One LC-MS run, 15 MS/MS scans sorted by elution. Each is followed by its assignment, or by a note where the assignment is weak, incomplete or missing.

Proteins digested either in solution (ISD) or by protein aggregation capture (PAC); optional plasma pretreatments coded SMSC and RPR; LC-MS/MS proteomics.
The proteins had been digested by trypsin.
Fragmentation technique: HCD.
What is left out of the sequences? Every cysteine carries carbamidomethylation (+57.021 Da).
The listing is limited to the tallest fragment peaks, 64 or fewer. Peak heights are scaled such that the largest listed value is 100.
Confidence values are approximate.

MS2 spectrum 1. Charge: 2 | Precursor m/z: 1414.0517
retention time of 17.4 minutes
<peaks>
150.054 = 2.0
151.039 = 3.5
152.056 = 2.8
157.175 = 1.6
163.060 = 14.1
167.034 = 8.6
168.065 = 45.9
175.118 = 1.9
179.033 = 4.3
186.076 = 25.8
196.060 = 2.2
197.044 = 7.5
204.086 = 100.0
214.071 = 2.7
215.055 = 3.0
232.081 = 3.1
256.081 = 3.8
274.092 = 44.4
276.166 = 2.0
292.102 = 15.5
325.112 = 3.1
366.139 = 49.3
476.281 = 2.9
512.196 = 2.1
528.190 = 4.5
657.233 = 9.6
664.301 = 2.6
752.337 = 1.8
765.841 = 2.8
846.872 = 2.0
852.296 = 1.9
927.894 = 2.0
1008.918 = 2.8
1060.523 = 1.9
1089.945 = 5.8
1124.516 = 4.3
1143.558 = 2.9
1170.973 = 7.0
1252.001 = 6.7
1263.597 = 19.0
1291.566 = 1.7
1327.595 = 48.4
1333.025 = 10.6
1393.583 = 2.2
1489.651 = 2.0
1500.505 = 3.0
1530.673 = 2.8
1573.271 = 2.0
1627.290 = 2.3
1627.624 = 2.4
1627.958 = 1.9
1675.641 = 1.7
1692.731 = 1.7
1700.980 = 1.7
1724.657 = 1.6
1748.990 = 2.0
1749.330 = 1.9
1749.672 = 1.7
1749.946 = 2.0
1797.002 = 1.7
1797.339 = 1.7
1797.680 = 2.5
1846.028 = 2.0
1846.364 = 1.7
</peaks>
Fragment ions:
mz,ion
175.118,y1
276.166,y2
476.281,y4
168.065,oxonium HexNAc-2H2O
186.076,oxonium HexNAc-H2O
204.086,oxonium HexNAc
366.139,oxonium HexHexNAc
528.190,oxonium Hex2HexNAc
664.301,Y1 2+
765.841,Y2 2+
846.872,Y3 2+
927.894,Y4 2+
1008.918,Y5 2+
1124.516,Y0
1327.595,Y1
1530.673,Y2
1692.731,Y3
First choice: GCM[Oxidation]ANVTVTR with an N-glycan of about 1703 Da, composition not settled (confidence 90%)
Neutral mass: 2826.089 Da

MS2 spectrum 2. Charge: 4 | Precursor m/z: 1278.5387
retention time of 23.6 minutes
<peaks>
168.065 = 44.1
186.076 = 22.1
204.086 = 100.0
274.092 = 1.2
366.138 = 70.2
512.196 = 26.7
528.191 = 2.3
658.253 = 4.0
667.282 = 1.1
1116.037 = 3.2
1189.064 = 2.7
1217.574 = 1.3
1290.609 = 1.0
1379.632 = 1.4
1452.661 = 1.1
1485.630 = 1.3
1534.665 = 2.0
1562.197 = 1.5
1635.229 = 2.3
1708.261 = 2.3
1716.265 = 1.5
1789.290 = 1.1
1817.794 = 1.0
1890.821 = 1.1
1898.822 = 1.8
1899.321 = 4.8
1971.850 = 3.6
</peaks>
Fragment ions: nothing assigned
First choice: unidentified
Neutral mass: 5110.126 Da

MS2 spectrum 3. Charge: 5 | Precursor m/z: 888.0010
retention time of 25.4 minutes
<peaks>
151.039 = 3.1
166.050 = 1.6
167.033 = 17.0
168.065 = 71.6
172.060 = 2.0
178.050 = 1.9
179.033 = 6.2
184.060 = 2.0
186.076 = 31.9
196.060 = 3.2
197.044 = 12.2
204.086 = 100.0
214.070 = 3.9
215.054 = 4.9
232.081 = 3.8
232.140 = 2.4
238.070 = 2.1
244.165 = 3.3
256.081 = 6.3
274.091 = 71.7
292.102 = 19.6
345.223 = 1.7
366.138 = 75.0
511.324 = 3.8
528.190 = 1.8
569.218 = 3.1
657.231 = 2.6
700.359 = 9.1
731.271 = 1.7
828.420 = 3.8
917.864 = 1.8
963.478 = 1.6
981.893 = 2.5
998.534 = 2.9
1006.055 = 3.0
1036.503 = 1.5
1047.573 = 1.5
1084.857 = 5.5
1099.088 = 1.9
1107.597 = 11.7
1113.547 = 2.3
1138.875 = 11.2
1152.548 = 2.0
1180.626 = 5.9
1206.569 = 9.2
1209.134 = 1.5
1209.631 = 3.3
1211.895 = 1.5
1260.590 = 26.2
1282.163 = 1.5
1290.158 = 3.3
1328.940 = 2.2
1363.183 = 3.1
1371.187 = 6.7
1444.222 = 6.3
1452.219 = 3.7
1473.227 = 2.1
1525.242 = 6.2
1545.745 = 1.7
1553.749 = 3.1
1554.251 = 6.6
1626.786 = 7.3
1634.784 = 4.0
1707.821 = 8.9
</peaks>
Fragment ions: nothing assigned
First choice: no reliable match
Neutral mass: 4434.969 Da

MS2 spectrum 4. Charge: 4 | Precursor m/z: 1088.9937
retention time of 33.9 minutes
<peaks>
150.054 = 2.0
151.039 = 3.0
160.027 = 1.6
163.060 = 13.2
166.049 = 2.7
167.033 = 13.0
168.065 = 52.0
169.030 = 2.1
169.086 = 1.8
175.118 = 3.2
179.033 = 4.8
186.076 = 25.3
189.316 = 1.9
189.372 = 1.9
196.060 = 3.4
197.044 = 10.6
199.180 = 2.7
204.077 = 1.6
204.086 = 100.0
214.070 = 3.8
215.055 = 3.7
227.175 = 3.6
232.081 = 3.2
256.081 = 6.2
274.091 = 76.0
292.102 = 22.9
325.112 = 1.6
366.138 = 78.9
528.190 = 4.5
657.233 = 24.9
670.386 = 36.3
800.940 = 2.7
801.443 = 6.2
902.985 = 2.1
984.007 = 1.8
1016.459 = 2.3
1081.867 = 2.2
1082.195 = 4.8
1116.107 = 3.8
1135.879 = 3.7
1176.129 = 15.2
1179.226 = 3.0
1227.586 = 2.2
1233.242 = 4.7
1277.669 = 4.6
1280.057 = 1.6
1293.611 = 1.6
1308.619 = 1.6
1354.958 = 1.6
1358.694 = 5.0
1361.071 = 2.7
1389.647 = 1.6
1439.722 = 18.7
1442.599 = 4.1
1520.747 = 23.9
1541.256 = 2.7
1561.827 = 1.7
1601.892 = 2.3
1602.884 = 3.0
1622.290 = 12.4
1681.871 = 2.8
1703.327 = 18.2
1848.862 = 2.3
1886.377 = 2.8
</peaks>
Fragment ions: nothing assigned
First choice: no peptide assigned
Neutral mass: 4351.946 Da

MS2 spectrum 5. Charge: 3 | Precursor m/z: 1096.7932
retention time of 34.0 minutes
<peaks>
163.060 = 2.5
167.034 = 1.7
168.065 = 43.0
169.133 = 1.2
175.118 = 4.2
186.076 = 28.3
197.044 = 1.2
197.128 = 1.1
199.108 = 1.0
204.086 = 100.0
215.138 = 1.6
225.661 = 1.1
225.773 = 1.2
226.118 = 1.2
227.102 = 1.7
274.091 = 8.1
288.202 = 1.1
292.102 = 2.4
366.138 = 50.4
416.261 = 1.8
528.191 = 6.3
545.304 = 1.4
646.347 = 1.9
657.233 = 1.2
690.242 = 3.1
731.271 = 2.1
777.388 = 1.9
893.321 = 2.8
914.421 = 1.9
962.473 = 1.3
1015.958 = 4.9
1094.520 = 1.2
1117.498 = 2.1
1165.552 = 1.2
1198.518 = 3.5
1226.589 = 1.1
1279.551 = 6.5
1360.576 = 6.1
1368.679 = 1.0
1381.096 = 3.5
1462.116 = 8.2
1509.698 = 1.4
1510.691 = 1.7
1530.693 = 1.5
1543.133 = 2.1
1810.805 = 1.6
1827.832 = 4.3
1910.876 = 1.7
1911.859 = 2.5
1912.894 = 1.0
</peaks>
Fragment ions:
mz,ion
175.118,y1
288.202,y2
416.261,y3
545.304,y4
646.347,y5
777.388,y6
962.473,y8
168.065,oxonium HexNAc-2H2O
186.076,oxonium HexNAc-H2O
204.086,oxonium HexNAc
366.138,oxonium HexHexNAc
528.191,oxonium Hex2HexNAc
914.421,Y0 2+
1015.958,Y1 2+
1117.498,Y2 2+
1198.518,Y3 2+
1279.551,Y4 2+
1360.576,Y5 2+
1827.832,Y0
First choice: GTFTDCALANMTEQIR, glycosylated (about 1461 Da of glycan, composition uncertain) (confidence 90%)
Neutral mass: 3287.358 Da

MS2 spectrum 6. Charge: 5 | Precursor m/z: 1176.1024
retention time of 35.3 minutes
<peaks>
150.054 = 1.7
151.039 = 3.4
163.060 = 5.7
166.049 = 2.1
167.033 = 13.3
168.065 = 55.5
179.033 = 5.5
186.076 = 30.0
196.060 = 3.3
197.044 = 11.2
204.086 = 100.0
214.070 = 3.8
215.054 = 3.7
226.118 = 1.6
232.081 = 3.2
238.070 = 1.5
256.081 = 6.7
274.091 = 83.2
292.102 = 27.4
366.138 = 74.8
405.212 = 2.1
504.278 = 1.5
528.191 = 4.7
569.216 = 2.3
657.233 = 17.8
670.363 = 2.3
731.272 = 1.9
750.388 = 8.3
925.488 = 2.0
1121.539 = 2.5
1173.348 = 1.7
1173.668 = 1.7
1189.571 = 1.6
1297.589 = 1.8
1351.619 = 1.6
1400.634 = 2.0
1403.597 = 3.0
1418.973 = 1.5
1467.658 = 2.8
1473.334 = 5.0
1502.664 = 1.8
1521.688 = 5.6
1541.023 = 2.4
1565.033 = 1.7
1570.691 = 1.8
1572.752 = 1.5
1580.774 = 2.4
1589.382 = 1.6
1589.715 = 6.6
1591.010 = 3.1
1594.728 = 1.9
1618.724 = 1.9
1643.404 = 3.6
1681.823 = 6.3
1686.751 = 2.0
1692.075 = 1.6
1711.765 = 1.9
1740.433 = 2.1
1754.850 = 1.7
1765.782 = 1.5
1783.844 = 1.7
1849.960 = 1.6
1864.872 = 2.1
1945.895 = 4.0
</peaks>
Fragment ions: nothing assigned
First choice: no confident match
Neutral mass: 5875.476 Da

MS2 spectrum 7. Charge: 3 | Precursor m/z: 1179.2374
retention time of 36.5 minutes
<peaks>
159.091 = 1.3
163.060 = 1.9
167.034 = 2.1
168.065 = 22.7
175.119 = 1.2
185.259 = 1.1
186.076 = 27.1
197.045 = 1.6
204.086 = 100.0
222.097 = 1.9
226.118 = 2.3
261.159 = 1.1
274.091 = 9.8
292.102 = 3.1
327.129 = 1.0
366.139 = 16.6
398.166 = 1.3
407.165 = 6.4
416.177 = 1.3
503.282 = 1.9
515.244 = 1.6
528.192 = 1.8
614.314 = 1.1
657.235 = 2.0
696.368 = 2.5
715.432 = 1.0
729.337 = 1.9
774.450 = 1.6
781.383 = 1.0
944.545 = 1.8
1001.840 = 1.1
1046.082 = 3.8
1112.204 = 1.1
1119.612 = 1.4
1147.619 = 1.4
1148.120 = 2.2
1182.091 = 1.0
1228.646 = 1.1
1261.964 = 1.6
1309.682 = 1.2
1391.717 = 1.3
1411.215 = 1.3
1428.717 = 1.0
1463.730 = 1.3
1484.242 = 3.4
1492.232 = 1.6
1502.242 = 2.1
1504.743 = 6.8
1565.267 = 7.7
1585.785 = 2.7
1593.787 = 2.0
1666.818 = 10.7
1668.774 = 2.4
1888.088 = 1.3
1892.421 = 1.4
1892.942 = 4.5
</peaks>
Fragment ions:
mz,ion
503.282,y4
715.432,y6
261.159,b2
168.065,oxonium HexNAc-2H2O
186.076,oxonium HexNAc-H2O
204.086,oxonium HexNAc
366.139,oxonium HexHexNAc
528.192,oxonium Hex2HexNAc
944.545,Y0 2+
1046.082,Y1 2+
1147.619,Y2 2+
1228.646,Y3 2+
1309.682,Y4 2+
1888.088,Y0
1148.120,Y2 2+ isotope
First choice: IFLKEVNDTLLVNELK carrying about 1648 Da of N-glycan of unsettled composition (confidence 90%)
Neutral mass: 3534.690 Da

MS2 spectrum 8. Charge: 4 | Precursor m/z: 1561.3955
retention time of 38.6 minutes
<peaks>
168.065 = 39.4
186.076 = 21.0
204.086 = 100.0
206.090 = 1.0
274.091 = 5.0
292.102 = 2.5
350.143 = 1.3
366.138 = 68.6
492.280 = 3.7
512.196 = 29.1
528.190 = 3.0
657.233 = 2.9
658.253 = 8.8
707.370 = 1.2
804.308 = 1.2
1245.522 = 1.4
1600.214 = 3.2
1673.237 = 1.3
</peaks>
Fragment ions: nothing assigned
First choice: not identified
Neutral mass: 6241.553 Da

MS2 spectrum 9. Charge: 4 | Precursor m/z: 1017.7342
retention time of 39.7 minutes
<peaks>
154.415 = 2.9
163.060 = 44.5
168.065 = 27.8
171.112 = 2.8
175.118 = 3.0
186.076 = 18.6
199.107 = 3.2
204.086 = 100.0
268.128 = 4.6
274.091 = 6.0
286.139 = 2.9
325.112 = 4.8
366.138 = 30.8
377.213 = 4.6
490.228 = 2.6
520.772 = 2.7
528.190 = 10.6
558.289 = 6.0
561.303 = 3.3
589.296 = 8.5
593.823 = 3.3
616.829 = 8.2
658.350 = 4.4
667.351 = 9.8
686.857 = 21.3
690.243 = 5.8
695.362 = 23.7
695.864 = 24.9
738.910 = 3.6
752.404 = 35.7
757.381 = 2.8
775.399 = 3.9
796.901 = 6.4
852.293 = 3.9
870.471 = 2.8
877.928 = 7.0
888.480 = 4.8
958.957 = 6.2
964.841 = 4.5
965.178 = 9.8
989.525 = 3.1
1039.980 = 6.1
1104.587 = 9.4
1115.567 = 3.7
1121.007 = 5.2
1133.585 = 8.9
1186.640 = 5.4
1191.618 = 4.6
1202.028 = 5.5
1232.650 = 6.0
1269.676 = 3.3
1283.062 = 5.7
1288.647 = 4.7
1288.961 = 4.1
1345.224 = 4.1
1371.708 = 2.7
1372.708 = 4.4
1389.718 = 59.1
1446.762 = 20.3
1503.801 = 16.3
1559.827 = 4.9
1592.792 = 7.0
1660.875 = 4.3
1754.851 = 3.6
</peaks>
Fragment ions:
mz,ion
175.118,y1
377.213,y3
1186.640,y11
593.823,y11 2+
589.296,b6
775.399,b8
888.480,b9
989.525,b10
1133.585,b12
1232.650,b13
1503.801,b16
757.381,b8-H2O
870.471,b9-H2O
1115.567,b12-H2O
1372.708,b15-H2O
561.303,a6
168.065,oxonium HexNAc-2H2O
186.076,oxonium HexNAc-H2O
204.086,oxonium HexNAc
366.138,oxonium HexHexNAc
528.190,oxonium Hex2HexNAc
964.841,Y1 3+
1345.224,Y0 2+
1446.762,Y1 2+
171.112,internal-GI
199.107,internal-PT
268.128,internal-PTS-H2O
286.139,internal-PTS
490.228,internal-PTSGF
965.178,Y1 3+ isotope
First choice: VPTSGFVSLTSGVTGIPTSPVTN[Glycan:HexNAc2Hex6]LTTR (confidence 90%)
PTMs: an N-glycan of composition HexNAc2Hex6 on N23
Neutral mass: 4066.908 Da

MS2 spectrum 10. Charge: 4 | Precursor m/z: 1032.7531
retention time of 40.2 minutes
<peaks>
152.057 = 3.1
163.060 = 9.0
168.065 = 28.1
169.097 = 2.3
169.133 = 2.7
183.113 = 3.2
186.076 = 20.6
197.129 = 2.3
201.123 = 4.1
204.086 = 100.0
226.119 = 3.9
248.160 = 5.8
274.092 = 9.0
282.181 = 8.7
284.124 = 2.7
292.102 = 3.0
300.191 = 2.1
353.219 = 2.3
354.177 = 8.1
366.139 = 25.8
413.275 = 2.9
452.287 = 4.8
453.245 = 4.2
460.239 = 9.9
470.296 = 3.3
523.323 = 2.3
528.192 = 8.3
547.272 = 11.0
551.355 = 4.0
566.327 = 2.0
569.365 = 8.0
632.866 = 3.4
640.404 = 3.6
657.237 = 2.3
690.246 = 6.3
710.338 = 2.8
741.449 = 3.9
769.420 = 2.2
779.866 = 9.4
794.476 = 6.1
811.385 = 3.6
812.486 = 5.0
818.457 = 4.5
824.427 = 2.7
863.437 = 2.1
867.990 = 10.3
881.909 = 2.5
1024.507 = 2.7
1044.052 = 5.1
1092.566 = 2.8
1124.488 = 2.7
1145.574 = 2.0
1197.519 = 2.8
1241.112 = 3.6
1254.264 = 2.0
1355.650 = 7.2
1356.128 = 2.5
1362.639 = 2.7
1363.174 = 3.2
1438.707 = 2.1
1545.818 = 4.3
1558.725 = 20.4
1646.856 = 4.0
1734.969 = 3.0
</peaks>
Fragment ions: nothing assigned
First choice: unidentified
Neutral mass: 4126.983 Da

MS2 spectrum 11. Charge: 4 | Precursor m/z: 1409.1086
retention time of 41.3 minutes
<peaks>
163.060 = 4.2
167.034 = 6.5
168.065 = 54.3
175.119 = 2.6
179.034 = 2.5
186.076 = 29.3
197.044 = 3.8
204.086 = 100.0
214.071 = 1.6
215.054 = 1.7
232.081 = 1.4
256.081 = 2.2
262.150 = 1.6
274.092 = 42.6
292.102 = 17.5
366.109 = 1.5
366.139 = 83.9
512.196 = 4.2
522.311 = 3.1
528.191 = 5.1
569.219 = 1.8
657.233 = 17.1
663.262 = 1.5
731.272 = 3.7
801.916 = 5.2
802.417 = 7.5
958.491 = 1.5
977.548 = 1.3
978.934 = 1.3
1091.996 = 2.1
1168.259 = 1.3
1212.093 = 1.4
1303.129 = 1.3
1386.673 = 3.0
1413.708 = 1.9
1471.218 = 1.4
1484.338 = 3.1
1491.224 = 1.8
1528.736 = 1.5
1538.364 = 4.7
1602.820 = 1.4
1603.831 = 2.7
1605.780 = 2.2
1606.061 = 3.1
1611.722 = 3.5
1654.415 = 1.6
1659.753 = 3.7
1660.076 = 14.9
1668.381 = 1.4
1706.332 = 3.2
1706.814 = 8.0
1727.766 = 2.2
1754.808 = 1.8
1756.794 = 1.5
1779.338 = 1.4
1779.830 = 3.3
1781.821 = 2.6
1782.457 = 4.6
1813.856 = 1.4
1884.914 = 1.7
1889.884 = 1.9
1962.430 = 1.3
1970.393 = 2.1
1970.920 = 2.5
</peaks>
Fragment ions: nothing assigned
First choice: unassigned
Neutral mass: 5632.405 Da

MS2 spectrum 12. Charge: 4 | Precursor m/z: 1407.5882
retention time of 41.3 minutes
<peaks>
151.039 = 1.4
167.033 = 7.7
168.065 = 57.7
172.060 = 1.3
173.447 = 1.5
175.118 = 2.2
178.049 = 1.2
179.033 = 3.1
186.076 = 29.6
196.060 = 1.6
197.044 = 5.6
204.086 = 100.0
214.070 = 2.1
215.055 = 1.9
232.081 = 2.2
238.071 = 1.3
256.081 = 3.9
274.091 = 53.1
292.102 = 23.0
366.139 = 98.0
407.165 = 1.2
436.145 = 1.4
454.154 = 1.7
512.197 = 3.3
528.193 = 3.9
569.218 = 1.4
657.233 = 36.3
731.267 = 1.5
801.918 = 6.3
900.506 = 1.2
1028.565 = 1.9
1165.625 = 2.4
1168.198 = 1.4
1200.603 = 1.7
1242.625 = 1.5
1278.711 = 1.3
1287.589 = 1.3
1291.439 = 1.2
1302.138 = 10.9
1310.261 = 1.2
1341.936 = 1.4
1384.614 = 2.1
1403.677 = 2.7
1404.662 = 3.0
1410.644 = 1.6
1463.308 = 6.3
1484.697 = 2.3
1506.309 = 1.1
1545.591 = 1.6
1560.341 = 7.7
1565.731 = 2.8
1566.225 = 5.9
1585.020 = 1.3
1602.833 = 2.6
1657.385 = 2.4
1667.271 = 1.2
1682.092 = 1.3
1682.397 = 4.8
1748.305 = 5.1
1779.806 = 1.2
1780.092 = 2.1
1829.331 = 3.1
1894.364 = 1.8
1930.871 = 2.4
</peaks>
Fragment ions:
mz,ion
175.118,y1
900.506,y7
1028.565,y8
1165.625,y9
1278.711,y10
168.065,oxonium HexNAc-2H2O
186.076,oxonium HexNAc-H2O
204.086,oxonium HexNAc
274.091,oxonium NeuAc-H2O
292.102,oxonium NeuAc
366.139,oxonium HexHexNAc
512.197,oxonium HexHexNAcFuc
528.193,oxonium Hex2HexNAc
657.233,oxonium HexHexNAcNeuAc
1200.603,Y0 2+
1302.138,Y1 2+
1403.677,Y2 2+
1484.697,Y3 2+
1565.731,Y4 2+
1566.225,Y4 2+ isotope
First choice: FNLTETSEAEIHQSFQHLLR with an N-glycan of about 3227 Da, composition not settled (confidence 90%)
Neutral mass: 5626.324 Da

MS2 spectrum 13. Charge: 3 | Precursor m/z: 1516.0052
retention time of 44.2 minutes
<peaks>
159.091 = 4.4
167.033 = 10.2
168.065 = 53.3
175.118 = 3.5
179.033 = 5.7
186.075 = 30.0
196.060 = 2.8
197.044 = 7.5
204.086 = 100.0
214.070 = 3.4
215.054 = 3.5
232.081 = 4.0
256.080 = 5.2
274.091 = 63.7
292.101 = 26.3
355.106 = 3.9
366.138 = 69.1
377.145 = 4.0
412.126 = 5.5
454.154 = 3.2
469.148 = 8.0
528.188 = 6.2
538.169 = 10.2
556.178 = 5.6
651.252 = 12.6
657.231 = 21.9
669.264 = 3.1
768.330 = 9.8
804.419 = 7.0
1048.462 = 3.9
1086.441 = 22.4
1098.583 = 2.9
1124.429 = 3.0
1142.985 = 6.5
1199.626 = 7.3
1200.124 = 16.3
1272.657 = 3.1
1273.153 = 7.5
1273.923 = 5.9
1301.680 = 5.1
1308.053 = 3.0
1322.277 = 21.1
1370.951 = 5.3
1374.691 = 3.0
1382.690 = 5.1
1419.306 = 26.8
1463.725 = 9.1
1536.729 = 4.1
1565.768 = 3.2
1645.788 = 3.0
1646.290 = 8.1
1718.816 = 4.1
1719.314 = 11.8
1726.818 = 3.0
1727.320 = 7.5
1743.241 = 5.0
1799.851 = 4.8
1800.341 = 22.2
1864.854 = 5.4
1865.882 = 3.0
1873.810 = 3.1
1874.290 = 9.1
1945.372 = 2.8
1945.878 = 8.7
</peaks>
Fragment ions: nothing assigned
First choice: no confident match
Neutral mass: 4544.994 Da

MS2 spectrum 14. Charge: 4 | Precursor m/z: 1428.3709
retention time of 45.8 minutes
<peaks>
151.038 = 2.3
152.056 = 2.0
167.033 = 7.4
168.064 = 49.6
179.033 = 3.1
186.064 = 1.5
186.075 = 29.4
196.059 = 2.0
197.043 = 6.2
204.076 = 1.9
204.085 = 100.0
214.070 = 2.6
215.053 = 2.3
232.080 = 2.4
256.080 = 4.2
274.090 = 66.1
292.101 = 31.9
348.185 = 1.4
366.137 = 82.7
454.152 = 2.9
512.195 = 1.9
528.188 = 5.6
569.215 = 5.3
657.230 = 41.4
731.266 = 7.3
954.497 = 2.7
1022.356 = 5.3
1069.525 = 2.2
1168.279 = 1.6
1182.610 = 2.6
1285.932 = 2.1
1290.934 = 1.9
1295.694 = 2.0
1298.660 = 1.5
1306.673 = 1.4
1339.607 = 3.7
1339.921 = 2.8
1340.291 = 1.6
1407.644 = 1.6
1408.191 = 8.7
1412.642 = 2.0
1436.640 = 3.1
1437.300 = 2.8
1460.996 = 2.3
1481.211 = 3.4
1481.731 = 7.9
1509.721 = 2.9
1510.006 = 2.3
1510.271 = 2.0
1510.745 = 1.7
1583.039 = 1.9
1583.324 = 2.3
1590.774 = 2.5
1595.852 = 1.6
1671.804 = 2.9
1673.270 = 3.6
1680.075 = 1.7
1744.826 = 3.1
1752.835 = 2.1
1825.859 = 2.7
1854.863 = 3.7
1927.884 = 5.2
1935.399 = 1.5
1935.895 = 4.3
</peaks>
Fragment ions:
mz,ion
348.185,y3
954.497,y8
1069.525,y9
1182.610,y10
1295.694,y11
168.064,oxonium HexNAc-2H2O
186.075,oxonium HexNAc-H2O
204.085,oxonium HexNAc
274.090,oxonium NeuAc-H2O
292.101,oxonium NeuAc
366.137,oxonium HexHexNAc
512.195,oxonium HexHexNAcFuc
528.188,oxonium Hex2HexNAc
657.230,oxonium HexHexNAcNeuAc
1306.673,Y0 2+
1590.774,Y3 2+
1671.804,Y4 2+
1752.835,Y5 2+
First choice: AFENVTDLQWLILDHNLLENSK carrying about 3098 Da of N-glycan of unsettled composition (confidence 90%)
Neutral mass: 5709.454 Da

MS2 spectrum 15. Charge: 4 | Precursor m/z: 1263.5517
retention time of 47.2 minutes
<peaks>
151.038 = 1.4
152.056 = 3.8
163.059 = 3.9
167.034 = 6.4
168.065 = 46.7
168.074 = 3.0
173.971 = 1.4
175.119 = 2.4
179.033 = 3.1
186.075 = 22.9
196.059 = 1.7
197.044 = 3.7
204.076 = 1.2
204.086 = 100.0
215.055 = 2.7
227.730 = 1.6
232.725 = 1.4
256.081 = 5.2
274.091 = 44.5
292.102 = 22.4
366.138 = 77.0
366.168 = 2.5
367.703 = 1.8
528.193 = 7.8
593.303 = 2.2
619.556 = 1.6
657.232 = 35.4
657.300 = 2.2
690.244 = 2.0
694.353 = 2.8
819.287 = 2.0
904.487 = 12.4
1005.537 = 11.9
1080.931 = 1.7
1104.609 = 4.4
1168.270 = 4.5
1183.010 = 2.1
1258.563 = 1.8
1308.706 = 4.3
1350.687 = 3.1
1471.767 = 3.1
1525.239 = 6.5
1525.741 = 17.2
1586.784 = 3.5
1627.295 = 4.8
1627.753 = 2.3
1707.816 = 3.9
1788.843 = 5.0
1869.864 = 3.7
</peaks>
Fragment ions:
mz,ion
175.119,y1
593.303,y5
694.353,y6
904.487,y8
1005.537,y9
1104.609,y10
1308.706,y12
1471.767,y13
1586.784,y14
168.074,b2-H2O
168.065,oxonium HexNAc-2H2O
186.075,oxonium HexNAc-H2O
204.086,oxonium HexNAc
274.091,oxonium NeuAc-H2O
292.102,oxonium NeuAc
366.138,oxonium HexHexNAc
528.193,oxonium Hex2HexNAc
657.232,oxonium HexHexNAcNeuAc
1525.239,Y1 2+
1707.816,Y3 2+
1788.843,Y4 2+
1869.864,Y5 2+
1525.741,Y1 2+ isotope
First choice: AN[Glycan:HexNAc4Hex5NeuAc2]LSSQALQM[Oxidation]SLDYGFVTPLTSMSIR (confidence 90%)
PTMs: an N-glycan of composition HexNAc4Hex5NeuAc2 on N2 and oxidation on M10
Neutral mass: 5050.178 Da